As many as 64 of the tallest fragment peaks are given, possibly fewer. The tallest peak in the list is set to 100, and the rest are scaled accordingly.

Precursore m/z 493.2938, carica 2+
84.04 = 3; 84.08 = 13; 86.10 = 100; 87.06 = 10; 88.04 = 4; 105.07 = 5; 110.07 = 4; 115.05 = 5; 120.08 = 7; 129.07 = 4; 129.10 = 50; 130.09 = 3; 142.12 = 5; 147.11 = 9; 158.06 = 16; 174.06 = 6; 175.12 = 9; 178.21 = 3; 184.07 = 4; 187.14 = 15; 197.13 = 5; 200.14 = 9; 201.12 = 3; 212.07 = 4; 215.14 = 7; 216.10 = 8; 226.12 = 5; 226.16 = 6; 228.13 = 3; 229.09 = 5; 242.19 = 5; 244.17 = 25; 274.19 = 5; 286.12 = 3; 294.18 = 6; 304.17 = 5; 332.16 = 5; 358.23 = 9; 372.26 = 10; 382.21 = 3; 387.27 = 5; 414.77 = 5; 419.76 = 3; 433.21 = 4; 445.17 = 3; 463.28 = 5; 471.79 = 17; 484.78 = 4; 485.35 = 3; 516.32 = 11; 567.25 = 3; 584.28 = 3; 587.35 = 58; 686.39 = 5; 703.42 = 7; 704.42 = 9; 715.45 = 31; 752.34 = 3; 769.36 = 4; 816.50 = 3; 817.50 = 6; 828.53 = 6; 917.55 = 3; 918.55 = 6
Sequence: (ac)-NLKAEVIR picked at isotope +1
Est. probability: 80%
Other candidates: (ac)-N(deam)LKAEVIR, probability 10%
Peaks accounted for, taking the likeliest candidate:
- immonium L/I, 86.10
- y5, 587.35
- y6, 715.45
- immonium K-NH3, 84.08
- y4, 516.32
- immonium N, 87.06
- y6^2, 358.23
- y1, 175.12
- y5^2, 294.18
- y7, 828.53
- y3, 387.27
- y7^2, 414.77
- a1, 129.07
- immonium E-H2O, 84.04

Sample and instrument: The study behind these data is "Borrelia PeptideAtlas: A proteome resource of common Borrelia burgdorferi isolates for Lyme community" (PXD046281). Taxonomy: Borreliella burgdorferi. The sample: run type: fraction series; strain: B31-5A4; extract: total proteome, high pH reversed-phase fractionation; fraction: fraction 13.